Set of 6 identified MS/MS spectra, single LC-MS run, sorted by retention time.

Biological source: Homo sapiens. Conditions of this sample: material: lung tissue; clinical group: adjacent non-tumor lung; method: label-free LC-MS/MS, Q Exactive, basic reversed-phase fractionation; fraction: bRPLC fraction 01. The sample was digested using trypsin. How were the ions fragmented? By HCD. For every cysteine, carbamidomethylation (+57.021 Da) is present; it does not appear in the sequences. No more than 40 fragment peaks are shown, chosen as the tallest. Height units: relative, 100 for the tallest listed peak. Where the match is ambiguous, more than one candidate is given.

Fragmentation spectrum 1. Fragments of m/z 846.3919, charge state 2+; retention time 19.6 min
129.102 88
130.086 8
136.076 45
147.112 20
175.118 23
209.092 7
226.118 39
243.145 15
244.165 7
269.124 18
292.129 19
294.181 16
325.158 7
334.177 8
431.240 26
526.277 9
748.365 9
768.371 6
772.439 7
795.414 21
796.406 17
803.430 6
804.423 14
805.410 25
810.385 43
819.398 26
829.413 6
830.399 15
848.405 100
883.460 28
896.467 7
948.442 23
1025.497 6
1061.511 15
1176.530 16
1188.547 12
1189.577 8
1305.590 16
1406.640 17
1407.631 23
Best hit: (carb)-NKTEDLEATSEHFK
How sure: highly likely, 90%
Theoretical neutral mass: 1690.7798 Da | Precursor neutral mass: 1690.769 Da
Fragment assignments: 129.102: y1-H2O, 130.086: y1-NH3, 147.112: y1, 269.124: b2-NH3, 294.181: y2, 431.240: y3, 748.365: y6, 819.398: y7, 948.442: y8, 1305.590: y11, 1406.640: y12

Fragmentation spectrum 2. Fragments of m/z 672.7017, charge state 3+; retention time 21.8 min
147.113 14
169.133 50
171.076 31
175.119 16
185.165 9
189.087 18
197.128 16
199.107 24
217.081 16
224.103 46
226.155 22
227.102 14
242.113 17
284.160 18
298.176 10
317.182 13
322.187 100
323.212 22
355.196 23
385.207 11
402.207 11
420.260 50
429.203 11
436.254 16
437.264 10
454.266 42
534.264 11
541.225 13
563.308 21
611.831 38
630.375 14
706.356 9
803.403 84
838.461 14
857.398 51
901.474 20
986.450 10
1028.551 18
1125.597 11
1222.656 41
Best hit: (carb)-TPVPEKVPPPKPATPDFR
How sure: almost certain, 99%
Theoretical neutral mass: 2015.0840 Da | Precursor neutral mass: 2015.083 Da
Fragment assignments: 169.133: internal PV-CO, 175.119: y1, 197.128: internal PV, 199.107: internal TP, 224.103: b2-H2O, 226.155: internal PK, 227.102: internal PE, 242.113: b2, 322.187: y2, 355.196: internal PEK, 402.207: y7++, 420.260: internal PPPK, 454.266: internal VPEK, 534.264: y4, 563.308: y10++, 611.831: y11++, 706.356: y6, 803.403: y7, 838.461: y15++, 1028.551: y9, 1125.597: y10, 1222.656: y11

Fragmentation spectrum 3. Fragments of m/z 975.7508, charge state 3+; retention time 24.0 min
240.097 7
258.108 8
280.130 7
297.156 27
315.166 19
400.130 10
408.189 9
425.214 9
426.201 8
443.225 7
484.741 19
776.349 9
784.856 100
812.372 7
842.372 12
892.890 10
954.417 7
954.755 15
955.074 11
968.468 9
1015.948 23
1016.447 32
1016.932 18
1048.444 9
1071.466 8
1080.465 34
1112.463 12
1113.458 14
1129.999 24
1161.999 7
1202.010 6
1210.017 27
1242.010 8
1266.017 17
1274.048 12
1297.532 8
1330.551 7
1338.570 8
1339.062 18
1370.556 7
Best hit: GKEQCVEM(ox)YTDGQWNDRNCLYSR
How sure: almost certain, 99%
Theoretical neutral mass: 2924.2276 Da | Precursor neutral mass: 2924.231 Da
Fragment assignments: 240.097: internal EQ-H2O, 258.108: internal EQ, 297.156: b3-H2O, 315.166: b3, 408.189: y3-NH3, 425.214: y3, 426.201: b4-NH3, 443.225: b4, 484.741: y7++, 776.349: y12-NH3++, 784.856: y12++, 812.372: y6, 842.372: y13++, 892.890: y14++, 954.417: parent-CH4SO+++, 954.755: parent-CH4SO+++ M+1, 968.468: y7, 1080.465: y17-CH4SO++, 1112.463: y17++, 1129.999: y18-CH4SO++, 1161.999: y18++, 1210.017: y19-CH4SO++, 1242.010: y19++, 1297.532: y20-NH3++, 1338.570: y21-CH4SO++, 1339.062: y21-CH4SO++ M+1, 1370.556: y21++

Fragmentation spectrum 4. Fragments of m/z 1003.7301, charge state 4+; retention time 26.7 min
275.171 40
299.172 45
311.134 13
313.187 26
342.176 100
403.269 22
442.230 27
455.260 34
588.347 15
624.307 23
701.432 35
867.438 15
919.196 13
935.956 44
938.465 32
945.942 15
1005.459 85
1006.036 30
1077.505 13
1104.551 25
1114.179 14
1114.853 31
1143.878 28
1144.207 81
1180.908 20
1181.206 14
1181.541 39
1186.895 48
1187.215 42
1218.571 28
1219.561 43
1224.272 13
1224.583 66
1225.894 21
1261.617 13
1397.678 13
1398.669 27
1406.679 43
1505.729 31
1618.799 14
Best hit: (carb)-VAQLEAQCQEPCKDTVQIHDITGKDCQDIANKGAK
How sure: highly likely, 90%
Theoretical neutral mass: 4010.8884 Da | Precursor neutral mass: 4010.891 Da
Fragment assignments: 275.171: y3, 299.172: internal IAN, 313.187: internal AQL, 342.176: b3, 403.269: y4, 442.230: internal AQLE, 455.260: b4, 588.347: y6, 624.307: y17+++, 701.432: y7, 867.438: y16++, 935.956: y17++, 1104.551: y10, 1219.561: y11, 1397.678: y25-H2O++, 1406.679: y25++, 1505.729: y14, 1618.799: y15

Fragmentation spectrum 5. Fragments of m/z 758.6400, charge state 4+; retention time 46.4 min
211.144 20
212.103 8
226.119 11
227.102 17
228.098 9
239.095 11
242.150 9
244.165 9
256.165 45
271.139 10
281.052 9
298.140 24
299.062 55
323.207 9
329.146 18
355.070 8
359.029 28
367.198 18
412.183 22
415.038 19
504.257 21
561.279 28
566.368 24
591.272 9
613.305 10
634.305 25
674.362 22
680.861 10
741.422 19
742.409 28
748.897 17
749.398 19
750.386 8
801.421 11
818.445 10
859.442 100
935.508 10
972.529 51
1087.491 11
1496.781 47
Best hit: ASSTCPLTFENVKVPEANILGQIGHGYK isolated at M+1
How sure: highly likely, 90%
Theoretical neutral mass: 3029.5281 Da | Precursor neutral mass: 3030.531 Da (M+1 peak)
Fragment assignments: 228.098: b3-H2O, 298.140: internal PEA, 329.146: b4-H2O, 367.198: y3, 412.183: internal PEAN, 504.257: y4, 561.279: y5, 674.362: y6, 748.897: y14++, 749.398: y14++ M+1, 859.442: y8, 972.529: y9, 1496.781: y14

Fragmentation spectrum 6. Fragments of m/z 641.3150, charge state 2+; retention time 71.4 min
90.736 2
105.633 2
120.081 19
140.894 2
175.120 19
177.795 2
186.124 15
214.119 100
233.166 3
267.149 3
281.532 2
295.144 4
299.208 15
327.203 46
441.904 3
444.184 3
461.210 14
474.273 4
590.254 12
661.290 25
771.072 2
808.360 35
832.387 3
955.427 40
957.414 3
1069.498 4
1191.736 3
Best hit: (carb)-GLLFFAENGDR
How sure: almost certain, 99%
Theoretical neutral mass: 1280.6150 Da | Precursor neutral mass: 1280.615 Da
Fragment assignments: 120.081: Imm-F, 175.120: y1, 186.124: a2, 214.119: b2, 267.149: internal FF-CO, 295.144: internal FF, 299.208: a3, 327.203: b3, 444.184: y4-NH3, 461.210: y4, 474.273: b4, 590.254: y5, 661.290: y6, 808.360: y7, 955.427: y8